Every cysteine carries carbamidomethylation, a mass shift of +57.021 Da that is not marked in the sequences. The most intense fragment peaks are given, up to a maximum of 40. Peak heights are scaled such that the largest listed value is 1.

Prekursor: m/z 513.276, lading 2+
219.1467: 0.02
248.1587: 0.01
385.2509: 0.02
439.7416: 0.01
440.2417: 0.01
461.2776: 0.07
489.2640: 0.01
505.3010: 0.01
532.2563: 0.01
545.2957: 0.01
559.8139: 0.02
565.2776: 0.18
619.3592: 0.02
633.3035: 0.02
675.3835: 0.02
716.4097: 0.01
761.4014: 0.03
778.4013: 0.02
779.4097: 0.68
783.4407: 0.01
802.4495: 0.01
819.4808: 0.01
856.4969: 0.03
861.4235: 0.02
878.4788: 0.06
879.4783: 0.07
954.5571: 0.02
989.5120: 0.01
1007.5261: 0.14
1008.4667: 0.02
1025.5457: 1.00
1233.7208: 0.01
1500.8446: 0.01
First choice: FVK[+86.0368]WMTK
Conf.: 90%
Calculated monoisotopic mass: 1024.5416 Da
Matched intensity: 81%
Source protein: Kynurenine--oxoglutarate transaminase 3 (Kyat3, Q71RI9)
Observed mass: 1024.537 Da
Peak labels: 219.1467 (a2), 248.1587 (y2), 439.7416 (y6++), 461.2776 (b3), 532.2563 (K[+86.0368]WM internal), 565.2776 (y4), 633.3035 (K[+86.0368]WMT internal), 761.4014 (y5-H2O), 778.4013 (b5), 779.4097 (y5), 861.4235 (b6-H2O), 878.4788 (y6), 1025.5457 (precursor)

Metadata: Sample: Mus musculus. Sample details: material: kidney. Digested with trypsin. MS instrument: timsTOF Pro. Where isotope peaks gave a fragment's charge, it was converted to its singly charged m/z.